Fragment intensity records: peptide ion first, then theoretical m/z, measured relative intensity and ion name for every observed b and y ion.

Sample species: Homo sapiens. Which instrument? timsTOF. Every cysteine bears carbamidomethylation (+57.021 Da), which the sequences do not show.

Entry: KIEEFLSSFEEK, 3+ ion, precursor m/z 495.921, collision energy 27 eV
276.1554 | 49% (y2);
320.1529 | 83% (y5++);
371.2289 | 60% (b3);
405.1980 | 66% (y3);
420.2109 | 45% (y7++);
424.2316 | 34% (b7++);
500.2715 | 43% (b4);
541.2819 | 34% (b9++);
552.2664 | 91% (y4);
622.7877 | 100% (y10++);
639.2985 | 47% (y5);
647.3399 | 96% (b5);
726.3304 | 42% (y6);
760.4240 | 14% (b6);
839.4146 | 50% (y7);
934.4880 | 33% (b8);
1244.5681 | 14% (y10)

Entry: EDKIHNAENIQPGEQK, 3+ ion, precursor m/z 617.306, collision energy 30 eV
400.2191 | 35% (y7++);
404.7010 | 72% (b7++);
461.2354 | 26% (y4);
469.2223 | 37% (b8++);
486.2558 | 91% (b4);
526.2438 | 100% (b9++);
558.2882 | 96% (y5);
582.7858 | 58% (b10++);
614.3018 | 65% (y11++);
623.3148 | 46% (b5);
646.8151 | 54% (b11++);
682.8313 | 63% (y12++);
686.3468 | 34% (y6);
737.3577 | 38% (b6);
788.3735 | 59% (b14++);
799.4308 | 45% (y7);
803.4208 | 48% (y14++);
860.9343 | 68% (y15++);
913.4738 | 18% (y8);
937.4374 | 24% (b8);
1042.5164 | 38% (y9);
1051.4803 | 29% (b9);
1164.5643 | 34% (b10);
1292.6229 | 16% (b11)

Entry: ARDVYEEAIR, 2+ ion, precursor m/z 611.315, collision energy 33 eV
288.2030 | 52% (y2);
488.2827 | 26% (y4);
605.3042 | 29% (b5);
617.3253 | 100% (y5);
734.3468 | 21% (b6);
780.3887 | 71% (y6);
863.3893 | 30% (b7);
879.4570 | 55% (y7);
934.4265 | 55% (b8);
994.4840 | 32% (y8);
1047.5105 | 20% (b9)

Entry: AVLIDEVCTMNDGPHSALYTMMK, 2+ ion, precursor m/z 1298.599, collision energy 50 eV
641.3505 | 100% (b6);
740.4189 | 62% (b7);
786.3889 | 66% (y6);
857.4260 | 95% (y7);
1235.5912 | 64% (y11);
1464.6610 | 39% (y13)

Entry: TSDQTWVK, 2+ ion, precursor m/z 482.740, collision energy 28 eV
246.1812 | 29% (y2);
304.1139 | 30% (b3);
432.1725 | 86% (b4);
432.2605 | 50% (y3);
533.3082 | 48% (y4);
661.3668 | 34% (y5);
719.2995 | 26% (b6);
776.3937 | 81% (y6);
863.4258 | 100% (y7)

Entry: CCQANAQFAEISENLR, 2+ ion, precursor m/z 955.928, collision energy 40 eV
618.3206 | 76% (y5);
705.2443 | 100% (b6);
731.4046 | 72% (y6);
931.4843 | 85% (y8);
980.3713 | 36% (b8);
1078.5527 | 86% (y9);
1180.4510 | 33% (b10);
1293.5350 | 40% (b11);
1391.6914 | 54% (y12)

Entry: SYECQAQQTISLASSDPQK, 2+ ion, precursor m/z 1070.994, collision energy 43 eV
372.2242 | 44% (y3);
487.2511 | 45% (y4);
574.2831 | 51% (y5);
661.3151 | 100% (y6);
668.2344 | 67% (b5);
732.3522 | 47% (y7);
739.2715 | 27% (b6);
845.4363 | 80% (y8);
867.3301 | 71% (b7);
932.4683 | 67% (y9);
995.3887 | 60% (b8);
1045.5524 | 43% (y10);
1096.4364 | 58% (b9);
1146.6001 | 45% (y11);
1209.5205 | 28% (b10);
1274.6587 | 35% (y12);
1296.5525 | 32% (b11);
1473.7544 | 39% (y14);
1480.6737 | 76% (b13);
1567.7057 | 24% (b14)

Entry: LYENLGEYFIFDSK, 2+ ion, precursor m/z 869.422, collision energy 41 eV
234.1448 | 23% (y2);
277.1547 | 94% (b2);
349.1718 | 82% (y3);
406.1973 | 82% (b3);
496.2402 | 77% (y4);
520.2402 | 67% (b4);
609.3243 | 20% (y5);
633.3243 | 100% (b5);
690.3457 | 30% (b6);
756.3926 | 96% (y6);
819.3883 | 23% (b7);
919.4560 | 37% (y7);
982.4517 | 57% (b8);
1048.4985 | 34% (y8);
1105.5200 | 59% (y9);
1129.5200 | 36% (b9);
1218.6041 | 68% (y10);
1332.6471 | 27% (y11);
1461.6897 | 25% (y12);
1624.7529 | 22% (y13)

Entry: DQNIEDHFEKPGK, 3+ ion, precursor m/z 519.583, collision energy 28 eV
301.1870 | 30% (y3);
358.1357 | 55% (b3);
421.7296 | 69% (y7++);
429.2820 | 44% (y4);
471.2198 | 23% (b4);
479.2431 | 100% (y8++);
543.7643 | 42% (y9++);
600.3064 | 81% (y10++);
657.3279 | 69% (y11++);
705.3930 | 50% (y6);
842.4519 | 46% (y7);
1086.5215 | 28% (y9)

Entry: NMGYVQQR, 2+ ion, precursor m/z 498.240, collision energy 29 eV
246.0907 | 5% (b2);
303.1122 | 8% (b3);
303.1775 | 2% (y2);
431.2361 | 22% (y3);
466.1755 | 4% (b4);
530.3045 | 16% (y4);
565.2439 | 6% (b5);
693.3025 | 2% (b6);
693.3679 | 22% (y5);
750.3893 | 100% (y6);
821.3610 | 1% (b7);
881.4298 | 3% (y7)

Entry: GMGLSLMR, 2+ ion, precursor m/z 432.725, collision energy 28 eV
246.0907 | 4% (b3);
306.1594 | 4% (y2);
419.2435 | 8% (y3);
446.2068 | 2% (b5);
506.2755 | 72% (y4);
619.3596 | 13% (y5);
676.3810 | 100% (y6);
807.4216 | 2% (y7)